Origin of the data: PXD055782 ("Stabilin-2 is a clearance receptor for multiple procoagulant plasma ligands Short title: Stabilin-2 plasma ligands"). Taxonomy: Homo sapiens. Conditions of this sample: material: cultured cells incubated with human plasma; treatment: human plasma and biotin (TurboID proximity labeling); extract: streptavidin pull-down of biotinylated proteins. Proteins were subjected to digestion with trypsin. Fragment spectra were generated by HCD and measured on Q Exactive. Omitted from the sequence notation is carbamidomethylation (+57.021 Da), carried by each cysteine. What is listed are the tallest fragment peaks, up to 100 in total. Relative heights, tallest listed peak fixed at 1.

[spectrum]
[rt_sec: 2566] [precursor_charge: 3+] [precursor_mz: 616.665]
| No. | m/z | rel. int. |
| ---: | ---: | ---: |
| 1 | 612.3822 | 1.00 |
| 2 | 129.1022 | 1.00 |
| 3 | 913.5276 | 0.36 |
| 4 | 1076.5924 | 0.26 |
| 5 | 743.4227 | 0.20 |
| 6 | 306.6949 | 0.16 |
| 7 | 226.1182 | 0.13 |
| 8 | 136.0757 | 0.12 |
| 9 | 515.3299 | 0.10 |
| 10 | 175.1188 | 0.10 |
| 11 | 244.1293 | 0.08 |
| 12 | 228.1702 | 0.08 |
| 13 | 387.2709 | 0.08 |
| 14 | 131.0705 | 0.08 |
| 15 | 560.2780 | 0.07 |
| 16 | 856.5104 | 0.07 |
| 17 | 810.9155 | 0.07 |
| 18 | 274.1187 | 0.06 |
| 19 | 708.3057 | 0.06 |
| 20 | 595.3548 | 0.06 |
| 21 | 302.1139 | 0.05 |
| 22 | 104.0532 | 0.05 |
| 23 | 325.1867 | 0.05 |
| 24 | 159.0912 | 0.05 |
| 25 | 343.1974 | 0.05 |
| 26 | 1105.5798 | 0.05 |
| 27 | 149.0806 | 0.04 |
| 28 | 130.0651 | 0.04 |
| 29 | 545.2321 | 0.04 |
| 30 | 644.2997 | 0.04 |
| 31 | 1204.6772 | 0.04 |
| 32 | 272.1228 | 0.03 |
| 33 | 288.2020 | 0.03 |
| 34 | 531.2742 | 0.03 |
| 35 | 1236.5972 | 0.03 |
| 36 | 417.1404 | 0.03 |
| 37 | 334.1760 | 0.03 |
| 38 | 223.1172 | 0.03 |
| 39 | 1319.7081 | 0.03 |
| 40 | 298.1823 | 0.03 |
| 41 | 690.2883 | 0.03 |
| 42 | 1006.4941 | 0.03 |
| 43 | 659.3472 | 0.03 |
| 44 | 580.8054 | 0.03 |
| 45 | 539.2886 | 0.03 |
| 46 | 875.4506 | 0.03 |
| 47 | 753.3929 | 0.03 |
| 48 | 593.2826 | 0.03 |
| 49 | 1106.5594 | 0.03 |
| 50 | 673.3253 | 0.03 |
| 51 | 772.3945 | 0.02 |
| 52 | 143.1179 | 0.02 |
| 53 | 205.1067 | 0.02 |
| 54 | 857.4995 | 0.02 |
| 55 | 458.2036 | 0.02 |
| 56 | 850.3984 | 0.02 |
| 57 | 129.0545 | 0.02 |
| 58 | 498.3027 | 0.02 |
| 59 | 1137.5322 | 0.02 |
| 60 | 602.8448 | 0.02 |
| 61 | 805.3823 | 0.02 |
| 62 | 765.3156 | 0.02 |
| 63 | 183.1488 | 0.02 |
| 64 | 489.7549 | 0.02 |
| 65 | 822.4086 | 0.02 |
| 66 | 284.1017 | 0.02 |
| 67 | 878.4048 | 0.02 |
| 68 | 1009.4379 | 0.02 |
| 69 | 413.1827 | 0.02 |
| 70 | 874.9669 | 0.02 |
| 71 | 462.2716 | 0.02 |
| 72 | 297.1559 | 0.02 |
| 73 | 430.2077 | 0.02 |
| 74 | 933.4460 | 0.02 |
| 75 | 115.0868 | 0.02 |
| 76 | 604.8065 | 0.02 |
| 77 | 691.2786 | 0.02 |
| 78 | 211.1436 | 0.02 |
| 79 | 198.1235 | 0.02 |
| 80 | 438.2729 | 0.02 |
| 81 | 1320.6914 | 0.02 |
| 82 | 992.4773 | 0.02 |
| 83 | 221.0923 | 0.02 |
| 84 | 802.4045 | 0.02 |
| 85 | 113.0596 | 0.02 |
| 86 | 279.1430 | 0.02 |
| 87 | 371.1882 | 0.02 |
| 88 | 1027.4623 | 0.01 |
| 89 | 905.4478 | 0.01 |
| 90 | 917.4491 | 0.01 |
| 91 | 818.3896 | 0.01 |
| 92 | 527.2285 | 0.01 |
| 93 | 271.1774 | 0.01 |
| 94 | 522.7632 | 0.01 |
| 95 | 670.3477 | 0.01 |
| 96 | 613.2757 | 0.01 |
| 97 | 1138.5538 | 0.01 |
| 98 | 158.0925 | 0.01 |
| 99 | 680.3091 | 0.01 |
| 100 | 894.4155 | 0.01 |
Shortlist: {"VKDWDKYGLMPQVLR": "99%"}
Modified residues: none
Molecular formula: C85H134N22O22S
Theoretical neutral mass: 1846.9764 Da
Matched intensity: 63%
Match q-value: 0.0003
Source protein: Stabilin-2 (STAB2, Q8WWQ8)
Taxon: Homo sapiens
Precursor neutral mass: 1846.973 Da
Stretches of unproven order: none
Ions assigned:
- imm. M, 104.0532
- imm. Y, 136.0757
- y(1)-NH3, 158.0925
- imm. W, 159.0912
- y(1), 175.1188
- PQ-CO internal, 198.1235
- b(2)-NH3, 211.1436
- YG internal, 221.0923
- PQ internal, 226.1182
- b(2), 228.1702
- KD internal, 244.1293
- y(2)-NH3, 271.1774
- DW-CO internal, 274.1187
- y(2), 288.2020
- y(5)-NH3++, 298.1823
- DW internal, 302.1139
- y(5)++, 306.6949
- b(3)-H2O, 325.1867
- YGL internal, 334.1760
- b(3), 343.1974
- y(3), 387.2709
- DWD internal, 417.1404
- KDW internal, 430.2077
- PQVL internal, 438.2729
- KYGL internal, 462.2716
- y(4)-NH3, 498.3027
- y(4), 515.3299
- KDWD internal, 545.2321
- y(5)-NH3, 595.3548
- y(10)++, 602.8448
- y(5), 612.3822
- b(5), 644.2997
- y(6), 743.4227
- y(12)++, 753.3929
- b(6), 772.3945
- y(13)-NH3++, 802.4045
- y(13)++, 810.9155
- y(7), 856.5104
- y(14)++, 874.9669
- y(8), 913.5276
- b(7)-H2O, 917.4491
- b(8), 992.4773
- y(9), 1076.5924
- b(9), 1105.5798
- y(10), 1204.6772
- b(10), 1236.5972
- y(11), 1319.7081